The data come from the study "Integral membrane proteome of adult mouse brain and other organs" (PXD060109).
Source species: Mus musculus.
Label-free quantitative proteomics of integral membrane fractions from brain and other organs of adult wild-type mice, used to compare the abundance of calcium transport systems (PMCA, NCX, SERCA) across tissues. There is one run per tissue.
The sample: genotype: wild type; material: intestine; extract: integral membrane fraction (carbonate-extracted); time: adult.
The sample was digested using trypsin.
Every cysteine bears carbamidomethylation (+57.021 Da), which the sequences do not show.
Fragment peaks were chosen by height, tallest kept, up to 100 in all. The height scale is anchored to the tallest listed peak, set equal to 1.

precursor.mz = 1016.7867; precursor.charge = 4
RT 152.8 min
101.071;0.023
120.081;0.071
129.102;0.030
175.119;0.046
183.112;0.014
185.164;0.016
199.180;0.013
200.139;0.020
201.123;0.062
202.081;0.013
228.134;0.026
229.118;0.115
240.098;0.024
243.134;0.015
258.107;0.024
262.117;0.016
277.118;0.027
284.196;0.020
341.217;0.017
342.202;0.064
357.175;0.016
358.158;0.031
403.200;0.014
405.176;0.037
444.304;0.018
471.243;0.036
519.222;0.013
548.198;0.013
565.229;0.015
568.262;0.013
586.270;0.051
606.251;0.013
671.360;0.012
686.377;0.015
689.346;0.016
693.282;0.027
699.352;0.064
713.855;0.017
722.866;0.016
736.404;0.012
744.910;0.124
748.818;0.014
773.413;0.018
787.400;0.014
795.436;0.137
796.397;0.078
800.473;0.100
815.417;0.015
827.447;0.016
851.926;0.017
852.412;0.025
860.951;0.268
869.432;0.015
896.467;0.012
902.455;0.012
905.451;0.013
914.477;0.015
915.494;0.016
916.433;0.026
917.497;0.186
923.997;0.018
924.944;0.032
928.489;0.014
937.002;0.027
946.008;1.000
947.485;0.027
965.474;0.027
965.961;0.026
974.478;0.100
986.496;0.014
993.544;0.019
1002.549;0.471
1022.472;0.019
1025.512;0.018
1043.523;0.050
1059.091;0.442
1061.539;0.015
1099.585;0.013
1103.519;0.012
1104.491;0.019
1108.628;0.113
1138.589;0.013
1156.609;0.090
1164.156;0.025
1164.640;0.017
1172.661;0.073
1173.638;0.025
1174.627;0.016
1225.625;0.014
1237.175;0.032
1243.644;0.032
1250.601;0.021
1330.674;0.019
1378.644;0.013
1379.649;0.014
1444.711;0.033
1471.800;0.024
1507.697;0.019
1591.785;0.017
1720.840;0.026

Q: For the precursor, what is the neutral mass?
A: 4063.118 Da; that is (m/z − 1.00728) times 4.

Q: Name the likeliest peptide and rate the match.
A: DLIEDLKSELSSNFEQVILGLMTPTVLYDVQELRR
Confidence: 99%

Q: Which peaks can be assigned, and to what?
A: 175.119 = y1 | 444.304 = y3 | 800.473 = y6 | 915.494 = y7 | 744.910 = y12(2+) | 795.436 = y13(2+) | 860.951 = y14(2+) | 917.497 = y15(2+) | 946.008 = y16(2+) | 1002.549 = y17(2+) | 1059.091 = y18(2+) | 1108.628 = y19(2+) | 1172.661 = y20(2+) | 1237.175 = y21(2+) | 229.118 = b2 | 342.202 = b3 | 471.243 = b4 | 586.270 = b5 | 699.352 = b6 | 827.447 = b7 | 914.477 = b8 | 1043.523 = b9 | 1156.609 = b10 | 1243.644 = b11 | 1330.674 = b12 | 1444.711 = b13 | 722.866 = b13(2+) | 1591.785 = b14 | 796.397 = b14(2+) | 1720.840 = b15 | 924.944 = b16(2+) | 974.478 = b17(2+) | 1061.539 = y8-NH3 | 1173.638 = y9-H2O | 1174.627 = y9-NH3 | 1471.800 = y12-NH3 | 736.404 = y12-NH3(2+) | 937.002 = y16-H2O(2+) | 993.544 = y17-H2O(2+) | 568.262 = b5-H2O | 896.467 = b8-H2O | 1025.512 = b9-H2O | 1138.589 = b10-H2O | 1225.625 = b11-H2O | 713.855 = b13-H2O(2+) | 852.412 = b15-NH3(2+) | 916.433 = b16-NH3(2+) | 965.474 = b17-H2O(2+) | 965.961 = b17-NH3(2+) | 201.123 = a2 | 671.360 = a6 | 200.139 = int(QV-CO) | 202.081 = int(SN) | 228.134 = int(QV) | 240.098 = int(EQ-H2O) | 243.134 = int(IE) | 258.107 = int(EQ) | 262.117 = int(NF) | 277.118 = int(FE) | 284.196 = int(ILG) | 341.217 = int(QVI) | 357.175 = int(EQV) | 358.158 = int(IED) | 403.200 = int(GLMT) | 405.176 = int(FEQ) | 519.222 = int(NFEQ) | 689.346 = int(PTVLYD) | 101.071 = Imm-Q | 120.081 = Imm-F

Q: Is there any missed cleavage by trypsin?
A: After K7 and R34; 2 in total.

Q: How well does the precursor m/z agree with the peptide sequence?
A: Against the calculated m/z of 1016.7870, the error is -0.3 ppm.